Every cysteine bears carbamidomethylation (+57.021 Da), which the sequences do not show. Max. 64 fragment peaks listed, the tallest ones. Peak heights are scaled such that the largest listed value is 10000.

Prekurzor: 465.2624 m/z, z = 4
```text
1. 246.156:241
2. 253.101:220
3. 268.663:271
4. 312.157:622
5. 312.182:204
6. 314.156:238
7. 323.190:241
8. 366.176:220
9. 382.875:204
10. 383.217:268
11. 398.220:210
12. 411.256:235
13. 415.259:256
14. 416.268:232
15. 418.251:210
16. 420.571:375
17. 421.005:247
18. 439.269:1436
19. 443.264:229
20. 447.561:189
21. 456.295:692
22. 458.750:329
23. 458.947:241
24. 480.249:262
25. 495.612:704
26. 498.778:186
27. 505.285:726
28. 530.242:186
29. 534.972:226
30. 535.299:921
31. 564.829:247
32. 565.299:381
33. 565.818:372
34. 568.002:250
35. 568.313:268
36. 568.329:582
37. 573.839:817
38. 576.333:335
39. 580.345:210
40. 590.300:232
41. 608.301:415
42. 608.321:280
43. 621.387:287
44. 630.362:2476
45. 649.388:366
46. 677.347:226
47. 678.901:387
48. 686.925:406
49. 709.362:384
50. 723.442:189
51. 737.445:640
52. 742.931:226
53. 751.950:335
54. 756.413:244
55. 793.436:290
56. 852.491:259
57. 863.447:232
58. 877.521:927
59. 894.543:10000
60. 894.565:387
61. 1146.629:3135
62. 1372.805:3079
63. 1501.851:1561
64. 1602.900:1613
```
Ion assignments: 246.156 y2 | 456.295 y4 | 894.543 y9 | 505.285 y10++ | 1146.629 y11 | 382.875 y11+++ | 630.362 y12++ | 420.571 y12+++ | 1372.805 y13 | 1501.851 y14 | 1602.900 y15 | 534.972 y15+++ | 568.002 y16+++ | 439.269 y4-NH3 | 723.442 y7-NH3 | 877.521 y9-NH3 | 565.299 y11-NH3++ | 793.436 y15-NH3++
Best match: GVVTEIIHDPGRGAPLAR (99%)
Modified residues: none; Chemical formula: C81H136N26O24; Matched intensity: 65%; Backbone bonds with an ion: 10 of 17; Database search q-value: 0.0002; Observed mass: 1857.020 Da; Order not fixed by the main ion series: G1-V2, P10-A14, P15-L16, A17-R18

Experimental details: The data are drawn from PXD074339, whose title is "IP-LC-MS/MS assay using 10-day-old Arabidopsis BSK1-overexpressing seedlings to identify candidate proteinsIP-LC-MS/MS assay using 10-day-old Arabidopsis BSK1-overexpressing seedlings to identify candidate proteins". The sample is from Arabidopsis thaliana. The enzyme used for digestion was trypsin. Run on timsTOF Pro, fragmented with CID.